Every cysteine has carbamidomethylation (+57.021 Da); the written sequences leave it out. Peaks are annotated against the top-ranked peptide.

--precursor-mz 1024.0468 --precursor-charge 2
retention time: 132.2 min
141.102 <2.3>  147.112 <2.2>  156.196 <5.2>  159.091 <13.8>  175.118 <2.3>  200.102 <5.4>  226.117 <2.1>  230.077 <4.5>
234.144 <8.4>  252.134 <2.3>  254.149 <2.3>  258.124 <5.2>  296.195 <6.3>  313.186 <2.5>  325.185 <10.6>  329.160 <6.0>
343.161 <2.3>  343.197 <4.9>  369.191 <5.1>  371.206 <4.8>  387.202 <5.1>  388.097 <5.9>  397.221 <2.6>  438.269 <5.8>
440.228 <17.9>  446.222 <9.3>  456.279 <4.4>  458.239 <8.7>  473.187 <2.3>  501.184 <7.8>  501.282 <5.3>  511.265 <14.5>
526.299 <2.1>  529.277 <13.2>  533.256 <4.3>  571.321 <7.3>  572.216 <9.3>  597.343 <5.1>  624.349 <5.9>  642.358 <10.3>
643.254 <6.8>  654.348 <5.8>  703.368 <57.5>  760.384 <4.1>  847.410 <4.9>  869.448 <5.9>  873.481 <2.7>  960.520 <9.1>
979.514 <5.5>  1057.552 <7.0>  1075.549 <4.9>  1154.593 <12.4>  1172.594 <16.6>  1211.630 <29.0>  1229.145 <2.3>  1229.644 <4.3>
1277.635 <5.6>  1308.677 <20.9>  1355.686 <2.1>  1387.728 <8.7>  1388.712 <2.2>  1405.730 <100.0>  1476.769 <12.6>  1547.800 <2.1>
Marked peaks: 147.112 = y_1+ | 234.144 = y_2+ | 446.222 = y_4+ | 533.256 = y_5+ | 703.368 = y_7+ | 760.384 = y_8+ | 847.410 = y_9+ | 1057.552 = y_11+ | 529.277 = y_11++ | 1154.593 = y_12+ | 1211.630 = y_13+ | 1308.677 = y_14+ | 1405.730 = y_15+ | 1476.769 = y_16+ | 1547.800 = y_17+ | 571.321 = b_5+ | 642.358 = b_6+ | 1387.728 = y_15-H2O+ | 1388.712 = y_15-NH3+ | 296.195 = b_3-H2O+ | 624.349 = b_6-H2O+ | 252.134 = int(PPG) | 258.124 = int(WA) | 329.160 = int(WAA) | 369.191 = int(SLW-H2O) | 371.206 = int(LWA) | 387.202 = int(SLW) | 458.239 = int(SLWA) | 159.091 = W immonium
Proposed sequence: LSLWAAPPGPPLSGGLSPDSK (very strong)
Modifications: none | Calculated mass: 2046.0786 Da | Mass error: +0.2 ppm | Share of listed intensity explained: 66% | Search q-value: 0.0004 | Taxon: Mus musculus | Neutral mass: 2046.079 Da | Order not fixed by the main ion series: L1-W4, P11-L12, G15-L16, P18-D19

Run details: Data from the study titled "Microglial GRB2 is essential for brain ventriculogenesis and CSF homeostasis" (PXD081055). In terms of species, the sample is from Mus musculus. Conditions of this sample: material: whole brain; genotype: wild type (Grb2 fl/fl control). The proteins underwent trypsin digestion. Fragmentation: HCD; instrument: Q Exactive Plus.